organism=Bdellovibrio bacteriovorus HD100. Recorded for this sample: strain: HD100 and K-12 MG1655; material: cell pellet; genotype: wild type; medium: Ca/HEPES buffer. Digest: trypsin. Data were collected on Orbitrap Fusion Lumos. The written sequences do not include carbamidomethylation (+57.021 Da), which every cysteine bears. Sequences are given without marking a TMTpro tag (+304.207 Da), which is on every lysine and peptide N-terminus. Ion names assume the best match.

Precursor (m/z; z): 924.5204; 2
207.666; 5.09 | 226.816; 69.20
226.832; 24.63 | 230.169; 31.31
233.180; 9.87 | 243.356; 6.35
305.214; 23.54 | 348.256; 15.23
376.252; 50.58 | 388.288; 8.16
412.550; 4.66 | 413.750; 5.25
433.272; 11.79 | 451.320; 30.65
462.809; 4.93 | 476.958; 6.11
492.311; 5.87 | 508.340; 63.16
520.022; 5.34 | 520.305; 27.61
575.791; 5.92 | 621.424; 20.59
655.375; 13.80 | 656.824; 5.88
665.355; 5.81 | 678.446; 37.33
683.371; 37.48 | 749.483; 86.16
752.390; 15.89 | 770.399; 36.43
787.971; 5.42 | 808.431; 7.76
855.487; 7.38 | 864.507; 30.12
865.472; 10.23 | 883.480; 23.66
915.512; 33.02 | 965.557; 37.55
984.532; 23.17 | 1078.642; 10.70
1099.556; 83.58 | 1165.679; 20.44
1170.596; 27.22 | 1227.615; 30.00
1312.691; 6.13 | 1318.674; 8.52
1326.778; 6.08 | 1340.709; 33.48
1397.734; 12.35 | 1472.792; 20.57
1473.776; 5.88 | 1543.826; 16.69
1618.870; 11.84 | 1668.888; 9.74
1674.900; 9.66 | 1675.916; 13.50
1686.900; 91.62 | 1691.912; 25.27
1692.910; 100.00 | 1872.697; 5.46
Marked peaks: 305.21 is tag ion; 348.26 is a1+; 376.25 is b1+; 433.27 is b2+; 451.32 is y1+; 492.31 is a3+; 508.34 is y2+; 520.31 is b3+; 621.42 is y3+; 655.38 is a4+; 665.36 is b4-H2O+; 678.45 is y4+; 683.37 is b4+; 749.48 is y5+; 752.39 is b5-H2O+; 770.40 is b5+; 855.49 is a6+; 864.51 is y6+; 865.47 is b6-H2O+; 883.48 is b6+; 915.51 is precursor-H2O++; 965.56 is y7+; 984.53 is b7+; 1078.64 is y8+; 1099.56 is b8+; 1165.68 is y9+; 1170.60 is b9+; 1227.62 is b10+; 1340.71 is b11+; 1397.73 is b12+; 1472.79 is y12+
Best match: AGSYSLTDAGLGK [99%]
Calculated monoisotopic mass: 1847.0286 Da
Precursor mass error: -1.3 ppm
Cleavages seen: 12 of 12
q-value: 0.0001
Protein match: Uncharacterized protein (Bd0401, Q6MQQ9)
Organism: Bdellovibrio bacteriovorus